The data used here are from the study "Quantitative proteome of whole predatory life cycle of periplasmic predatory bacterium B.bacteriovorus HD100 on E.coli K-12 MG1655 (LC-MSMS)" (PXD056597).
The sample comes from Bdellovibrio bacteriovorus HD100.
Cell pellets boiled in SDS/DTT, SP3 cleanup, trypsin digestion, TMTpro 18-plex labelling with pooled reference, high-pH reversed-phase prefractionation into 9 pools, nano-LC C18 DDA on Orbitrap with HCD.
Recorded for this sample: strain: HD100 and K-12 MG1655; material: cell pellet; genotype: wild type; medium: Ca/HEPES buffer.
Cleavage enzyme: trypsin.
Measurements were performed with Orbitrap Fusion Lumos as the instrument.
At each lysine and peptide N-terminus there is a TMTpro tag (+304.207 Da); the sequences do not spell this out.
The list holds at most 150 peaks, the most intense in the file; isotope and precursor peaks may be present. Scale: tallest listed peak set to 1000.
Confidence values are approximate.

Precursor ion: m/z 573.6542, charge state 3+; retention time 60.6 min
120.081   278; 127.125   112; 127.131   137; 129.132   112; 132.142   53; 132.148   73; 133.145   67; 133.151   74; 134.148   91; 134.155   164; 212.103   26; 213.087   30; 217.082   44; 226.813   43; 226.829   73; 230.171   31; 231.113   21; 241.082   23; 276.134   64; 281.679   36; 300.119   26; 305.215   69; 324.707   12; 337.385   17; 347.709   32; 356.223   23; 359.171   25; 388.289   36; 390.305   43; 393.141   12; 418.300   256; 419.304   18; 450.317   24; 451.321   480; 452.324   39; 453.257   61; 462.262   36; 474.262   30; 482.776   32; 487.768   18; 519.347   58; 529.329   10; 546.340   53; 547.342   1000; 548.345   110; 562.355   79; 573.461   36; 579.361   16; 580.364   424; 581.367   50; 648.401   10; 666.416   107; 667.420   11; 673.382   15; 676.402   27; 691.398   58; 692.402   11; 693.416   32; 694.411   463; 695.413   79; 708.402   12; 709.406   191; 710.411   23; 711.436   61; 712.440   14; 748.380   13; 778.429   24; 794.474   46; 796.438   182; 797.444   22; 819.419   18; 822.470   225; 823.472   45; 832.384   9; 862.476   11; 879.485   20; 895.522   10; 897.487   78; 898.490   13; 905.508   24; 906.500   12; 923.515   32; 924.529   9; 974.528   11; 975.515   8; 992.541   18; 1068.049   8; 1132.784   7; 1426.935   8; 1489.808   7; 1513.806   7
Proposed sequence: LEFQTSEEK (99%)
Modified residues: only the fixed ones
Chemical formula: C64[13C]14H125N13[15N]4O25
Intensity explained: 85%
Bonds covered: 8 of 8
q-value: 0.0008
From protein: Porin (Bd0459, Q6MQK7)
Residues: 275-283
Protein's organism: Bdellovibrio bacteriovorus
Precursor neutral mass: 1717.941 Da
Order taken from the database: none
Fragment annotation: [(120.081, "imm F"), (127.125, "reporter"), (127.131, "reporter"), (129.132, "reporter"), (132.142, "reporter"), (132.148, "reporter"), (133.145, "reporter"), (133.151, "reporter"), (134.148, "reporter"), (134.155, "reporter"), (217.082, "SE internal"), (276.134, "FQ internal"), (281.679, "y2-H2O^2"), (305.215, "tag ion"), (390.305, "a1"), (418.300, "b1"), (419.304, "b1+i"), (451.321, "y1"), (452.324, "y1+i"), (519.347, "a2"), (529.329, "b2-H2O"), (547.342, "b2"), (548.345, "b2+i"), (562.355, "y2-H2O"), (580.364, "y2"), (581.367, "y2+i"), (666.416, "a3"), (667.420, "a3+i"), (676.402, "b3-H2O"), (691.398, "y3-H2O"), (692.402, "y3-H2O+i"), (694.411, "b3"), (695.413, "b3+i"), (709.406, "y3"), (710.411, "y3+i"), (778.429, "y4-H2O"), (794.474, "a4"), (796.438, "y4"), (797.444, "y4+i"), (822.470, "b4"), (823.472, "b4+i"), (895.522, "a5"), (897.487, "y5"), (898.490, "y5+i"), (905.508, "b5-H2O"), (906.500, "b5-NH3"), (923.515, "b5"), (992.541, "b6-H2O")]